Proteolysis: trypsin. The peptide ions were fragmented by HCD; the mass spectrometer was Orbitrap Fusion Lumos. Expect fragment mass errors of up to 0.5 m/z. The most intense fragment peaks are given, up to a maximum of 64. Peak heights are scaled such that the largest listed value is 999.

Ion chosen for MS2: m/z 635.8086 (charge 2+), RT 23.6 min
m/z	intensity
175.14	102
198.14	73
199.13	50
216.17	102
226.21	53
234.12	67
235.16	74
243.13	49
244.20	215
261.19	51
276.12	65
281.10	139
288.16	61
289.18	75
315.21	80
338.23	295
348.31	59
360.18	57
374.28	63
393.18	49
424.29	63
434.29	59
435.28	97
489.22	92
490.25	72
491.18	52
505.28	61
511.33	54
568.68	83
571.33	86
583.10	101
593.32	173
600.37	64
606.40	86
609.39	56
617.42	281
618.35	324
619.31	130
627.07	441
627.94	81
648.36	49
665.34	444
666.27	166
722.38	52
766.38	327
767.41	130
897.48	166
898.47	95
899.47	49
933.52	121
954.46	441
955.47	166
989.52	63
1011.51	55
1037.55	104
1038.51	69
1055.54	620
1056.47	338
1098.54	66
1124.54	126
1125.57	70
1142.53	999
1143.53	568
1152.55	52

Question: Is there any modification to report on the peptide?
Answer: No modifications to list.

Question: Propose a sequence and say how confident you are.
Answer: KSTGMTPTEYR
Est. probability: 0.99

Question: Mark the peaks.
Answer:
175.14 → y1
198.14 → b2-H2O
216.17 → b2
289.18 → a3
338.23 → y2
374.28 → b4
505.28 → b5
606.40 → b6
627.07 → prec-H2O 2+
648.36 → y5-NH3
665.34 → y5
666.27 → y5 13C
766.38 → y6
767.41 → y6 13C
897.48 → y7
898.47 → y7 13C
933.52 → b9
954.46 → y8
955.47 → y8 13C
1037.55 → y9-H2O
1055.54 → y9
1056.47 → y9 13C
1124.54 → y10-H2O
1142.53 → y10
1143.53 → y10 13C

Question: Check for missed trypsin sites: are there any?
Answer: Missed cleavage count: 1; located after K1.

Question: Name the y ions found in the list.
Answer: y1, y2, y5, y6, y7, y8, y9 and y10.